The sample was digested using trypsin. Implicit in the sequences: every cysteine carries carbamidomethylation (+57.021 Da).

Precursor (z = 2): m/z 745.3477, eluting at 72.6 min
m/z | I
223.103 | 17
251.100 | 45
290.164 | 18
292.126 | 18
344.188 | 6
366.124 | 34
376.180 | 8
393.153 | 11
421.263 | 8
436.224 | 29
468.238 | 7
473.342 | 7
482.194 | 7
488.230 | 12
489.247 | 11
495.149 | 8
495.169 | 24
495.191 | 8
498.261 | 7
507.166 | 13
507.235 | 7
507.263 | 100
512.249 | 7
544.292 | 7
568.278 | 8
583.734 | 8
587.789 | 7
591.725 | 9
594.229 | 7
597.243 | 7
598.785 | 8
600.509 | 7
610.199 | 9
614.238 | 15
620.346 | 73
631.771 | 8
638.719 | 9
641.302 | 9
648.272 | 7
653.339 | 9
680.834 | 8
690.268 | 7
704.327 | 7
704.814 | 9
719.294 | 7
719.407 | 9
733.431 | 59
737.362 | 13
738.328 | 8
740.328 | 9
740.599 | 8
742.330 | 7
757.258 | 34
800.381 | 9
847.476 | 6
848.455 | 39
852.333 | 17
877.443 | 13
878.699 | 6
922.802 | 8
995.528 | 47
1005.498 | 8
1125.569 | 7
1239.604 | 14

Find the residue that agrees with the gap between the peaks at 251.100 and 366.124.
Delta = 115.024; match: aspartate (D) (residue mass 115.027).

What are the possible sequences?
* SYDEFDLLAFNR (prob. 99%)

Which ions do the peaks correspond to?
* 223.103 = a2
* 251.100 = b2
* 366.124 = b3
* 436.224 = y3
* 495.169 = b4
* 498.261 = y8^2
* 507.166 = internal DEFD
* 507.263 = y4
* 620.346 = y5
* 733.431 = y6
* 757.258 = b6
* 848.455 = y7
* 852.333 = b7-H2O
* 995.528 = y8
* 1239.604 = y10

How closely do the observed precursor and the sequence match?
-5.1 ppm, based on a calculated m/z of 745.3515.